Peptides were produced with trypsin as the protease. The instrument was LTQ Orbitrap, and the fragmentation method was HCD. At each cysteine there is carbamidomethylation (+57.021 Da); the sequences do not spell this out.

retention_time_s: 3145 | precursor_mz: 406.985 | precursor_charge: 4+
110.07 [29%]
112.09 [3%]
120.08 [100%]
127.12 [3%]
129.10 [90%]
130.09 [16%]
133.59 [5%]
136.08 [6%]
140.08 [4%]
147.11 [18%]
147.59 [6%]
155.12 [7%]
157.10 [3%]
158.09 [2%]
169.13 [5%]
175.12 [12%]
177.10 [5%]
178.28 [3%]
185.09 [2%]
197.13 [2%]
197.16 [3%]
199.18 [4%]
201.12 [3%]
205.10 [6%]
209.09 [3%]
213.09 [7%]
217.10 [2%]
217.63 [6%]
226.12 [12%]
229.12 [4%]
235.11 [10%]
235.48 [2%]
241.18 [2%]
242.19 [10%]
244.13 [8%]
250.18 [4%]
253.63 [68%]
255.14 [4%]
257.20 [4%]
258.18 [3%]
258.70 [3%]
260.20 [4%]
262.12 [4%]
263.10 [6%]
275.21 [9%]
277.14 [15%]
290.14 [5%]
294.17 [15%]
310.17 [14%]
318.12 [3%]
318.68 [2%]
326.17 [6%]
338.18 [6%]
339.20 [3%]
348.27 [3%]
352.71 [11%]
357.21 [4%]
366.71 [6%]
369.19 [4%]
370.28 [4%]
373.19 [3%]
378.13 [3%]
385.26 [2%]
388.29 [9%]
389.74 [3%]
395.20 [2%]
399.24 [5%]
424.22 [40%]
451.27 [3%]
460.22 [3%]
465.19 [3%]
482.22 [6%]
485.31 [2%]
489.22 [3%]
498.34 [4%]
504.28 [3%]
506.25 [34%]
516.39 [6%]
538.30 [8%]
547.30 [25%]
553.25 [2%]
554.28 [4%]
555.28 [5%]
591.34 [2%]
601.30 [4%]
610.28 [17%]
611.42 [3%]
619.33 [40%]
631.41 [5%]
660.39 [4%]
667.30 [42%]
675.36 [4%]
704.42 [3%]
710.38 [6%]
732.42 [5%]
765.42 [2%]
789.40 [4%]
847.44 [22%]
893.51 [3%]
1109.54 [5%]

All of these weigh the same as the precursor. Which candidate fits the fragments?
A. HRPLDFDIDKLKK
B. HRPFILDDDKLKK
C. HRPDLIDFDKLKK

Answer: C (HRPDLIDFDKLKK).

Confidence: 99%
Fragment matches: 110.07 H immonium, 112.09 R-NH3 immonium, 120.08 F immonium, 129.10 y1-H2O+, 130.09 y1-NH3+, 147.11 y1+, 147.59 b2++, 185.09 internal PD-CO, 201.12 internal DL-CO, 213.09 internal PD, 229.12 internal DL, 235.11 internal DF-CO, 242.19 internal KL, 244.13 internal DK, 250.18 y4-NH3++, 253.63 b4++, 257.20 y2-H2O+, 258.18 y2-NH3+, 258.70 y4++, 263.10 internal DF, 275.21 y2+, 277.14 b2-NH3+, 294.17 b2+, 310.17 b5++, 326.17 internal PDL, 357.21 internal DKL, 366.71 b6++, 370.28 y3-H2O+, 378.13 internal DFD, 388.29 y3+, 389.74 y6++, 424.22 b7++, 485.31 internal DKLK, 489.22 b4-NH3+, 504.28 internal FDKL, 506.25 b4+, 516.39 y4+, 554.28 internal PDLID, 591.34 a5+, 619.33 b5+, 631.41 y5+, 704.42 a6+, 732.42 b6+, 847.44 b7+, 893.51 y7+, 1109.54 b9+